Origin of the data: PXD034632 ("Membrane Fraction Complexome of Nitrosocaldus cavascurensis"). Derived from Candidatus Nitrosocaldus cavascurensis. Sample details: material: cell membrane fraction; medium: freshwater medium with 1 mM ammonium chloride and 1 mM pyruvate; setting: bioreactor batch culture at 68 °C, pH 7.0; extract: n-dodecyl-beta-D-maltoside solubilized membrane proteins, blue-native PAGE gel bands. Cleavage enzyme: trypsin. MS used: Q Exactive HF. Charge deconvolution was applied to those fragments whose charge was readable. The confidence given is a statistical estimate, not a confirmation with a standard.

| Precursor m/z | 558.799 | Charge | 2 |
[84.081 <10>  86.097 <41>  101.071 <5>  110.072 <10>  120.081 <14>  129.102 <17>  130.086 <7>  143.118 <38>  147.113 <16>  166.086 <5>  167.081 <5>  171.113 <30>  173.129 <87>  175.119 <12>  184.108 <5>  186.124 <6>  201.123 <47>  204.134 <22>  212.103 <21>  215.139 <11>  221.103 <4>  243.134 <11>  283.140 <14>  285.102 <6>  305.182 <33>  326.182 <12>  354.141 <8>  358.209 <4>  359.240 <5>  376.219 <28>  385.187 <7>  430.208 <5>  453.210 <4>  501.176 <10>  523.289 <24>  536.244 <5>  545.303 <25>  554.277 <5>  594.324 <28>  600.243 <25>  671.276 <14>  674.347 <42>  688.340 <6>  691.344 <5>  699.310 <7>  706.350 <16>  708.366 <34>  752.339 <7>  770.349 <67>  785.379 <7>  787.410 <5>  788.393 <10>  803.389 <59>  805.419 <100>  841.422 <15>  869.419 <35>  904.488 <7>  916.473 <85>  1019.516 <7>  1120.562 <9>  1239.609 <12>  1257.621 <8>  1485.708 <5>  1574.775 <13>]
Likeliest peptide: TVIEEGEIAR 99%
Modified residues: none
Molecular formula: C47H81N13O18
Calculated monoisotopic mass: 1115.5823 Da
Protein match: Late embryogenesis abundant protein LEA-2 subgroup domain-containing protein (NCAV_1764, A0A2K5ATF5)
Position in protein: 21-30
Protein's organism: Candidatus Nitrosocaldus
Marked peaks: 173.129 a2; 916.473 y8; 803.389 y7; 201.123 b2; 674.347 y6; 86.097 imm L/I; 545.303 y5; 175.119 y1; 785.379 y7-H2O; 359.240 y3; 554.277 b5-H2O